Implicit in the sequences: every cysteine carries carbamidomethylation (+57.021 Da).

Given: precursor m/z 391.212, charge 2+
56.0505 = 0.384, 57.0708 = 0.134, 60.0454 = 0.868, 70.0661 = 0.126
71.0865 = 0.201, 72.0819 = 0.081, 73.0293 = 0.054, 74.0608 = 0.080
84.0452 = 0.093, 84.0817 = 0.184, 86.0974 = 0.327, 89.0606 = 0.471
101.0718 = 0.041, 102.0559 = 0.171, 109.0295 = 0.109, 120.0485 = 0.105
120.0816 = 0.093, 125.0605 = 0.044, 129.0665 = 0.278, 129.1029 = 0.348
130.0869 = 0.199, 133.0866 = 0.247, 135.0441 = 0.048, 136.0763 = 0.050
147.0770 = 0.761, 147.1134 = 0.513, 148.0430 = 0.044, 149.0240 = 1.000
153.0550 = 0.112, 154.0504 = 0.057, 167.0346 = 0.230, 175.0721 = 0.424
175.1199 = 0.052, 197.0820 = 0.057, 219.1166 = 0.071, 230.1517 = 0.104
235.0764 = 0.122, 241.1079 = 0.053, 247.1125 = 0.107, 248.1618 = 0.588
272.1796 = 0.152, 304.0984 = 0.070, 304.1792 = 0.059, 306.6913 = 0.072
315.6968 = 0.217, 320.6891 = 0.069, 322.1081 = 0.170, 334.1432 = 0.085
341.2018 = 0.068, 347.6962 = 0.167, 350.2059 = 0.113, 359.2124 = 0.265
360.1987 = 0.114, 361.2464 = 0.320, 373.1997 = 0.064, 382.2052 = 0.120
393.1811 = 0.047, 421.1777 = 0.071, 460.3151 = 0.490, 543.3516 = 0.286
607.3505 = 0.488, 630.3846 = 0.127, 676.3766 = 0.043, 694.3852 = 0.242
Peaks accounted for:
y1	147.1134
y2	248.1618
y3	361.2464
y4	460.3151
y5	607.3505
y5 2+	304.1792
y6	694.3852
y6 2+	347.6962
b2	175.0721
b3	322.1081
b4	421.1777
y1-H2O	129.1029
y1-NH3	130.0869
y2-H2O	230.1517
y5-CH4SO	543.3516
y5-CH4SO 2+	272.1796
y6-CH4SO	630.3846
y6-H2O	676.3766
y6-CH4SO 2+	315.6968
b3-H2O	304.0984
a1	60.0454
a2	147.0770
a4	393.1811
prec-CH4SO 2+	359.2124
prec-H2O 2+	382.2052
int(M[Oxidation]V-CO)	219.1166
int(SM[Oxidation])	235.0764
int(M[Oxidation]V)	247.1125
int(SM[Oxidation]V)	334.1432
int(M[Oxidation]VL)	360.1987
imm(V)	72.0819
imm(T)	74.0608
imm(K-NH3)	84.0817
imm(L/I)	86.0974
Putative peptide: SSM[Oxidation]VLTK (near certain, 99%)
Modified residues: oxidation on M3 | Chemical formula: C32H60N8O12S | Calculated monoisotopic mass: 780.4051 Da | Intensity explained: 64% | Bonds covered: 6 of 6 | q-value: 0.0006 | Specificity: one end was not made by the enzyme

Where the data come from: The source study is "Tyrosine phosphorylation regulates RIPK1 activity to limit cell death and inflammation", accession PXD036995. Sample: Homo sapiens. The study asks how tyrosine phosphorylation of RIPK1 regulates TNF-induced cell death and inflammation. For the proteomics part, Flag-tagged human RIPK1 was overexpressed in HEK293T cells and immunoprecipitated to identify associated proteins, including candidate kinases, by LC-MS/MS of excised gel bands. Experimental condition: strain: HEK293T; material: cells; genotype: overexpression of Flag-tagged human RIPK1; treatment: anti-Flag pull-down of Flag-RIPK1; extract: anti-Flag immunoprecipitate, in-gel tryptic digest. Digestion: trypsin. Measured on Orbitrap Fusion (HCD).